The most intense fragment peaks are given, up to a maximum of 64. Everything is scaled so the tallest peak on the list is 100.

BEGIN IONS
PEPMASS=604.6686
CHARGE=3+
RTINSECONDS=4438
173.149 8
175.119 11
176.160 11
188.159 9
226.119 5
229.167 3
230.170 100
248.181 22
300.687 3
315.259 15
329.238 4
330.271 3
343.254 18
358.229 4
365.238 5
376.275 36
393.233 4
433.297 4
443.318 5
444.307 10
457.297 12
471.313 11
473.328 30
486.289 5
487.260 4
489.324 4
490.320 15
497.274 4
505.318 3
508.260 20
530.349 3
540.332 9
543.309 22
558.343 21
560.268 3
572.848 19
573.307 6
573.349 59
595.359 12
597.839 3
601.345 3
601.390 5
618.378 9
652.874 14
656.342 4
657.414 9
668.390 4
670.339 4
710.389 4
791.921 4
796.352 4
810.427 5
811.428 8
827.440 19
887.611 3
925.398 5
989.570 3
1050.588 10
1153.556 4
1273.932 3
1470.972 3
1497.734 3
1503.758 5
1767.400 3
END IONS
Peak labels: 230.170 [cleaved tag], 365.238 [a(1)+], 376.275 [y(1)+], 393.233 [b(1)+], 444.307 [y(4)++], 473.328 [y(2)+], 508.260 [b(2)+], 652.874 [y(7)++], 670.339 [b(7)++], 710.389 [y(8)++], 796.352 [b(4)+], 887.611 [y(4)+], 925.398 [b(5)+]
Best candidate: (+229.16)-YDC(+57.02)QEGK(+229.16)PK(+229.16) [0.98]
Chemical formula: C71[13C]12H133N16[15N]3O23S | Mass error: -0.9 ppm | Bonds covered: 6 of 8 | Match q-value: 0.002 | Protein match: WD repeat-containing protein 82 (WDR82, Q6UXN9) | Taxon: Homo sapiens | Measured neutral mass: 1810.984 Da

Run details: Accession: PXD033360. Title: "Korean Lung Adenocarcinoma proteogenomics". The sample comes from Homo sapiens. Experimental condition: material: lung tissue; clinical group: never-smoker lung adenocarcinoma without EGFR or ALK alteration; extract: tryptic peptides, high-pH reversed-phase fraction, global proteome; fraction: 12. enzyme=trypsin. MS/MS on Q Exactive, fragmentation by HCD.